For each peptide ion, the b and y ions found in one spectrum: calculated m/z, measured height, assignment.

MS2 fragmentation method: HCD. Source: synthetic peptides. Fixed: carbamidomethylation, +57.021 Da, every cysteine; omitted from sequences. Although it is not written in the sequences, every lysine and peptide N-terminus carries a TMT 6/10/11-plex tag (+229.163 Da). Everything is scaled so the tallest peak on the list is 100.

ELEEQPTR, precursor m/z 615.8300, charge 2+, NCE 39
175.119 81 y1
276.167 5 y2
359.213 72 b1
373.219 36 y3
472.297 45 b2
501.278 64 y4
601.339 98 b3
630.321 42 y5
730.382 100 b4
759.363 18 y6
858.441 81 b5
872.447 49 y7
955.493 4 b6

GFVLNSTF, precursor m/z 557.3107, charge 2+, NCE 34
166.086 28 y1
267.134 26 y2
287.192 3 b1
434.260 18 b2
533.328 100 b3
646.413 83 b4
760.456 47 b5
847.488 22 b6
948.535 4 b7

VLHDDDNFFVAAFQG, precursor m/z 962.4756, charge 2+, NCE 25
204.098 13 y2
351.166 12 y3
422.203 3 y4
442.323 2 b2
493.241 5 y5
519.756 6 b7(2+)
579.382 1 b3
592.309 2 y6
593.291 39 b8(2+)
666.825 64 b9(2+)
694.409 2 b4
716.359 75 b10(2+)
751.878 100 b11(2+)
787.396 49 b12(2+)
860.930 5 b13(2+)
924.462 2 b6
924.960 5 b14(2+)
1038.505 3 b7
1185.574 8 b8
1332.642 10 b9
1431.711 12 b10
1502.748 7 b11
1573.785 8 b12
1720.853 3 b13

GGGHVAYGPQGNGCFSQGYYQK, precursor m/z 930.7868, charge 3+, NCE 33
269.650 44 b4(2+)
287.192 2 b1
319.185 54 b5(2+)
344.213 6 b2
354.703 54 b6(2+)
376.276 80 y1
401.235 17 b3
436.235 14 b7(2+)
464.746 32 b8(2+)
504.334 69 y2
513.272 5 b9(2+)
538.294 100 b4
577.301 21 b10(2+)
605.812 11 b11(2+)
637.362 85 b5
662.833 14 b12(2+)
667.398 81 y3
691.344 12 b13(2+)
708.399 98 b6
771.359 8 b14(2+)
830.461 25 y4
871.462 66 b7
887.482 85 y5
928.484 46 b8
952.439 7 b17(2+)
960.449 2 y15(2+)
1015.541 16 y6
1102.573 29 y7
1153.595 8 b10
1249.641 12 y8
1324.660 3 b12
1409.672 3 y9
1466.694 5 y10
1637.758 2 y12